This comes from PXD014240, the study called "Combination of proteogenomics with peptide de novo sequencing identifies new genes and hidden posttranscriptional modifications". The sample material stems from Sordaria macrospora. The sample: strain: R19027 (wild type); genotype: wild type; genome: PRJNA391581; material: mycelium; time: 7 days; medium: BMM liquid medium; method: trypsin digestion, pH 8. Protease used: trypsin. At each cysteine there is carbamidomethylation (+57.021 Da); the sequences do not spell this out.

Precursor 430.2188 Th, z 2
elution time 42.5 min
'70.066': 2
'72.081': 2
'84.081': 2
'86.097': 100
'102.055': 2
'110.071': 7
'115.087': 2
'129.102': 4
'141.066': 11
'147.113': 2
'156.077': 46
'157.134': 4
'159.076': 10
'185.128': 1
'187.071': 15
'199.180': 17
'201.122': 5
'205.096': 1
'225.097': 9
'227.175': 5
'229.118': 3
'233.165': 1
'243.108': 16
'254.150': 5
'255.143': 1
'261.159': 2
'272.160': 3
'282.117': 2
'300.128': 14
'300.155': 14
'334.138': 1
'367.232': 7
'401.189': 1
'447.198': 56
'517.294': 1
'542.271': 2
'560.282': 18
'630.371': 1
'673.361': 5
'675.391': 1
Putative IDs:
1. ADLIFGSH [confident]
Modifications: none
Formula: C39H58N10O12
Intensity explained: 87%
Bond coverage: 6 of 7
Species: Sordaria macrospora
Neutral mass: 858.423 Da
Termini: one end was not made by the enzyme
Residues whose order the peaks leave open: A1-D2
Peak annotations:
156.077	y1
243.108	y2
300.128	y3
447.198	y4
560.282	y5
673.361	y6
187.071	b2
300.155	b3
225.097	y2-H2O
282.117	y3-H2O
542.271	y5-H2O
159.076	a2
272.160	a3
199.180	int. LI-CO
201.122	int. DL-CO
205.096	int. FG
227.175	int. LI
229.118	int. DL
233.165	int. IF-CO
261.159	int. IF
86.097	immonium L/I
110.071	immonium H